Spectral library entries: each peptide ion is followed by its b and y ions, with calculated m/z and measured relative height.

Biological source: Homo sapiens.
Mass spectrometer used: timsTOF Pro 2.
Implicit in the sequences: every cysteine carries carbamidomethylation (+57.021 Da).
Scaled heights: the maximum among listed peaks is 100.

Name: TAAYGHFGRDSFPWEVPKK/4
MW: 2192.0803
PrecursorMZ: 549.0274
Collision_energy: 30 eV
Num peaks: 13
372.26 42 y3+
442.26 31 y7++
471.33 40 y4+
582.27 79 b11++
600.37 29 y5+
786.45 52 y6+
796.91 48 y13++
861.89 38 b15++
865.44 100 y14++
883.50 42 y7+
975.49 58 y16++
1163.52 27 b11+
1310.59 35 b12+

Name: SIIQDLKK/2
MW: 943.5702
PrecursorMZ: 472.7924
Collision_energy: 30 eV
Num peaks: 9
275.21 44 y2+
388.29 33 y3+
442.27 43 b4+
503.32 100 y4+
557.29 29 b5+
631.38 68 y5+
670.38 39 b6+
744.46 38 y6+
857.55 19 y7+

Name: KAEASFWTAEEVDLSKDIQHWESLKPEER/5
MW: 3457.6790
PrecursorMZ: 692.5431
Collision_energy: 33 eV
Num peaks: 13
329.18 81 b3+
530.26 71 y4+
561.27 100 b10++
587.30 98 y9++
634.32 72 b6+
658.35 70 y5+
719.86 59 y11++
771.44 38 y6+
776.40 82 y12++
820.40 58 b7+
921.45 40 b8+
992.48 55 b9+
1143.56 83 b20++

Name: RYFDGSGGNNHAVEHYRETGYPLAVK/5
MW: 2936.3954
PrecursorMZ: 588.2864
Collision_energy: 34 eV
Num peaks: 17
264.18 100 y5++
317.22 6 y3+
320.17 51 b2+
467.24 27 b3+
527.36 27 y5+
582.27 38 b4+
603.26 80 b11++
638.78 25 b12++
639.29 43 b5+
688.31 28 b13++
690.42 31 y6+
717.38 7 y12++
726.32 10 b6+
840.36 26 b8+
848.49 34 y8+
1045.46 20 b18++
1124.50 5 b20++

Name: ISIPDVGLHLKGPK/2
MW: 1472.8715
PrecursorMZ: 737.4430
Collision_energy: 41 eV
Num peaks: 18
201.12 24 b2+
314.21 35 b3+
411.26 35 b4+
429.28 23 y4+
526.29 55 b5+
542.37 24 y5+
679.42 48 y6+
792.51 28 y7+
795.46 18 b8+
849.53 58 y8+
932.52 27 b9+
948.60 23 y9+
1063.63 24 y10+
1160.68 100 y11+
1173.70 34 b11+
1230.72 43 b12+
1273.76 17 y12+
1360.79 17 y13+

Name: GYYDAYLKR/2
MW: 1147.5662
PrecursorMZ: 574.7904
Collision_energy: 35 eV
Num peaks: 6
221.09 100 b2+
416.30 17 y3+
579.36 77 y4+
650.40 82 y5+
765.43 71 y6+
928.49 27 y7+

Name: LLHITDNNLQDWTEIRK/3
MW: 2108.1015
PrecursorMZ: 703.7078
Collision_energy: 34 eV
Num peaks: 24
364.23 100 b3+
416.30 62 y3+
416.74 76 y6++
461.24 59 b8++
477.32 54 b4+
545.34 47 y4+
578.37 73 b5+
594.82 81 y9++
639.33 45 b11++
646.39 7 y5+
693.39 37 b6+
766.38 48 y12++
807.44 82 b7+
816.90 85 y13++
832.47 30 y6+
873.44 59 y14++
921.48 23 b8+
941.97 56 y15++
947.49 48 y7+
982.01 56 b16++
1034.56 94 b9+
1075.55 63 y8+
1188.64 40 y9+
1416.72 44 y11+